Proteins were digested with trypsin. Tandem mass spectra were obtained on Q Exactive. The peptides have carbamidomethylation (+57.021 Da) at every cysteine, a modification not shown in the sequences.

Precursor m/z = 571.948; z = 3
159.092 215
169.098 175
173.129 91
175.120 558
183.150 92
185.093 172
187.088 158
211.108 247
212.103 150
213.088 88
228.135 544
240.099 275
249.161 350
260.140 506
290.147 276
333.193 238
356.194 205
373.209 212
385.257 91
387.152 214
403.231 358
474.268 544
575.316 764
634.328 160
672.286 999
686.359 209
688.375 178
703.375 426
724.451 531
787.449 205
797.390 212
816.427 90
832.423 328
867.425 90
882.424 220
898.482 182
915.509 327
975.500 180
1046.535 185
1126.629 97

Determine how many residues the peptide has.
Length: 16 residues.

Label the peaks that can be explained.
175.120 -> y1 | 290.147 -> y2 | 403.231 -> y3 | 474.268 -> y4 | 575.316 -> y5 | 703.375 -> y6 | 832.423 -> y7 | 672.286 -> b7 | 882.424 -> b9 | 183.150 -> a2 | 185.093 -> internal-PS | 387.152 -> internal-PSSD

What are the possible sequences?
{"LPSSDDGPIEQTALDR": "confident"}

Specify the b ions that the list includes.
b7 and b9.

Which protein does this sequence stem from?
Chromate transporter (THAPSDRAFT_262849, B8C5S5, Thalassiosira pseudonana), residues 164 to 179.

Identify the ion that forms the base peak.
The ion b7 accounts for m/z 672.286: the first 7 residues (LPSSDDG), charge 1+.